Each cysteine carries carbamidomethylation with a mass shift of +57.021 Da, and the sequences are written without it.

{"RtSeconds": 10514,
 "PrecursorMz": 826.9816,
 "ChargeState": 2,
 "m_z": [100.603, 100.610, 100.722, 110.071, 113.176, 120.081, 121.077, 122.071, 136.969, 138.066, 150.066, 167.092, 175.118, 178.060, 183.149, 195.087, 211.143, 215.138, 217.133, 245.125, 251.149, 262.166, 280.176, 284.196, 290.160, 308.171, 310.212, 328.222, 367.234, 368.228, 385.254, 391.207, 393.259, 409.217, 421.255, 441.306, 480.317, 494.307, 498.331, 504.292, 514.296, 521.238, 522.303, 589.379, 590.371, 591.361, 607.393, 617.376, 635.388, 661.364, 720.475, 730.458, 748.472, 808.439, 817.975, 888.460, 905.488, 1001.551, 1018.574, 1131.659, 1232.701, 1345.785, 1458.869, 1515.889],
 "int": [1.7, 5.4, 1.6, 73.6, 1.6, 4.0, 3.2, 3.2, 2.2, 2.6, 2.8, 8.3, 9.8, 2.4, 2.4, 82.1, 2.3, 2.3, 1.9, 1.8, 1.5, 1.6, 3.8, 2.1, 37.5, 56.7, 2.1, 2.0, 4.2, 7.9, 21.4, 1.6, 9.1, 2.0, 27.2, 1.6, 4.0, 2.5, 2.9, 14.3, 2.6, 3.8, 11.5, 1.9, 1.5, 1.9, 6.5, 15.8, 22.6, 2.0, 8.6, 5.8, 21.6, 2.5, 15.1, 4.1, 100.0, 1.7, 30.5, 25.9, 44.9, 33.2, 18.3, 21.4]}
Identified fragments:
175.12: y1 +R
385.25: y3 +PI
514.30: y4 +E
661.36: y5 +F
808.44: y6 +F
905.49: y7 +P
1018.57: y8 +I
1131.66: y9 +L
1232.70: y10 +T
1345.79: y11 +L
1458.87: y12 +L
1515.89: y13 +G
195.09: b2 +HG
308.17: b3 +L
421.26: b4 +L
522.30: b5 +T
635.39: b6 +L
748.47: b7 +I
368.23: y3-NH3
888.46: y7-NH3
1001.55: y8-NH3
290.16: b3-H2O
504.29: b5-H2O
617.38: b6-H2O
730.46: b7-H2O
167.09: a2
280.18: a3
393.26: a4
494.31: a5
607.39: a6
720.48: a7
817.98: precursor-H2O²⁺
183.15: internal IP-CO
211.14: internal IP
215.14: internal LT
284.20: internal GLL
310.21: internal LLT-H2O
328.22: internal LLT
441.31: internal LLTL
521.24: internal PFFE
110.07: Imm-H
120.08: Imm-F
Ranked matches: {"HGLLTLIPFFEPIR": 0.99}
PTMs: none; Precursor mass error: +2.2 ppm; Matched intensity: 94%; Source protein: Uncharacterized protein (LOC112291799, A0A2K1JIX3); Taxon: Physcomitrium patens; Order not shown by the fragments: P12-I13

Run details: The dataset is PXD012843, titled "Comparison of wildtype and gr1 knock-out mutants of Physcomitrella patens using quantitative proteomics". Sample origin: Physcomitrium patens. Experimental condition: material: protonema; treatment: high light; time: 1 h; mixed genotypes: wild type background (plastid roGFP2 sensor line) and gr1 knockout. Cleaved with trypsin. Setup: Q Exactive, HCD.